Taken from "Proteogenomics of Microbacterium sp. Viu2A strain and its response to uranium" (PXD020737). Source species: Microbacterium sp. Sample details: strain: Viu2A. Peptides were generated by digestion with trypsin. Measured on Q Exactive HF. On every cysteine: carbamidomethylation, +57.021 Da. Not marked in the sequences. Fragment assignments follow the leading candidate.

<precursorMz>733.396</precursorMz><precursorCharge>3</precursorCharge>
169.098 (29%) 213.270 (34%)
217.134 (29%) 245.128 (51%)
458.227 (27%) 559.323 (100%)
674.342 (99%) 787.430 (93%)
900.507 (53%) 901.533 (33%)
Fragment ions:
559.323 y5
674.342 y6 +D
787.430 y7 +I
900.507 y8 +L
458.227 b4
169.098 PA internal
217.134 PF-CO internal
245.128 PF internal
Peptide call: TQVEISEPAPFVLIDGDVLR
Confidence: likely, 65%
Other possibilities: TQVELSEPAPFVLIDGDVLR (unlikely, 20%)
Neutral mass: 2197.166 Da